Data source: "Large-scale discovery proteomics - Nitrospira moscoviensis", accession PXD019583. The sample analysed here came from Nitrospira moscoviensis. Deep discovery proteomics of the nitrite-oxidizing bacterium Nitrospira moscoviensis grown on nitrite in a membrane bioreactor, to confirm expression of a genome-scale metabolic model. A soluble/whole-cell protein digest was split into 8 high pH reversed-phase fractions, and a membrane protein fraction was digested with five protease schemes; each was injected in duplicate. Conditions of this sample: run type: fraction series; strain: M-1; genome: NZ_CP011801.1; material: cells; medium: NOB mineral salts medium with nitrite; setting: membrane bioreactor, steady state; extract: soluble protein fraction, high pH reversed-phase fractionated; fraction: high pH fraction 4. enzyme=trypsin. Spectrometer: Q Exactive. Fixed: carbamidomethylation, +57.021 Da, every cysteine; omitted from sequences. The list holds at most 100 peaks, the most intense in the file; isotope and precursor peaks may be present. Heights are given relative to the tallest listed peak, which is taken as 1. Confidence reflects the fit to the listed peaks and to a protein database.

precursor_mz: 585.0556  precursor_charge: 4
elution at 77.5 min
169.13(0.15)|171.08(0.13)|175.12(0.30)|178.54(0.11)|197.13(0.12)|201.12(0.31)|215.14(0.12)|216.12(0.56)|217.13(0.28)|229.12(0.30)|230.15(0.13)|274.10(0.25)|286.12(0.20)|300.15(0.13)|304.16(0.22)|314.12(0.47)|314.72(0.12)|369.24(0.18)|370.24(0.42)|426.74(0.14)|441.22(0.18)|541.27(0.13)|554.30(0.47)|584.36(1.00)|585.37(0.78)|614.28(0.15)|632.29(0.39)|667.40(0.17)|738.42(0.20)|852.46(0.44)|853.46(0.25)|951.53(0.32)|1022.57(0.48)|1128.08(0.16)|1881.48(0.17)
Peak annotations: 169.13 int(PV-CO), 175.12 y1, 197.13 int(PV), 201.12 int(VT), 229.12 int(DL), 230.15 b2, 274.10 int(SAD), 300.15 int(ADL), 304.16 y2, 426.74 y7++, 441.22 y3, 554.30 y4, 614.28 b6-H2O, 632.29 b6, 667.40 y5, 738.42 y6, 852.46 y7, 853.46 y7 isotope, 951.53 y8, 1022.57 y9
Best hit: TKADESPVTSADLAVNAILHER - 99%
Mods: none | Elemental formula: C99H165N29O36 | Calculated mass: 2336.1972 Da | Precursor mass error: -1.7 ppm | Bond coverage: 11 of 21 | Source protein: Putative Inositol-phosphate phosphatase (NITMOv2_4820, A0A0K2GJQ6) | Organism: Nitrospira moscoviensis | Measured neutral mass: 2336.193 Da | Order not shown by the fragments: T1-K2, A3-S6, P7-L13